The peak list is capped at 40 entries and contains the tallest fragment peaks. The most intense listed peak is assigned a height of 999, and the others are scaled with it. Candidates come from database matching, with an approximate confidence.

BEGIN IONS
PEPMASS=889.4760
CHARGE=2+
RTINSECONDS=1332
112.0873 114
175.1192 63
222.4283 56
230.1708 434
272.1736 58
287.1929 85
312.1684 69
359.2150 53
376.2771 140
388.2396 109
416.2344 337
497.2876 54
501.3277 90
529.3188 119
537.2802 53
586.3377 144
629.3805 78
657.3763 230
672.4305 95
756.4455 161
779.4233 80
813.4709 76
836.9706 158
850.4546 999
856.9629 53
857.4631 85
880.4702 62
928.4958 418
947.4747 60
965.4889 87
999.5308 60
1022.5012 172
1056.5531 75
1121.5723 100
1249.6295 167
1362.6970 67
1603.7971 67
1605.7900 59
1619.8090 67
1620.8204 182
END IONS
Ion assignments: 175.1192: y1+, 272.1736: y2+, 497.2876: y5+, 779.4233: y9+, 850.4546: y10+, 965.4889: y11+, 1022.5012: y12+, 1121.5723: y13+, 1249.6295: y15+, 287.1929: b1+, 416.2344: b2+, 529.3188: b3+, 586.3377: b4+, 657.3763: b5+, 756.4455: b6+, 813.4709: b7+, 928.4958: b8+, 999.5308: b9+, 1056.5531: b10+, 312.1684: y3-NH3+, 537.2802: y6-NH3+, 388.2396: a2+, 501.3277: a3+, 629.3805: a5+, 880.4702: precursor-H2O++, 112.0873: immonium R-NH3, 230.1708: tag ion
Plausible peptides: {"(tmt)-GEIGAVGN(deam)AGPAGPAGPR": 0.99}
Monoisotopic mass: 1776.9322 Da; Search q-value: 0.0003; Precursor neutral mass: 1776.937 Da; Residues the ladder does not order: P11-G13, P14-G16

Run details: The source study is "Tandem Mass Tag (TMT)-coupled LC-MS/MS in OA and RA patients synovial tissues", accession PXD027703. The biological source of the sample is Homo sapiens. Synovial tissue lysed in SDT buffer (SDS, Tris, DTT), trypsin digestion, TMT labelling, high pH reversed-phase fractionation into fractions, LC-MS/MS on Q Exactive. Recorded for this sample: run type: fraction series; material: synovial tissue; mixed groups: rheumatoid arthritis pools and osteoarthritis pools; extract: high pH reversed-phase peptide fraction. Protease for the digest: trypsin. For these measurements the instrument was Q Exactive and fragmentation was done by HCD.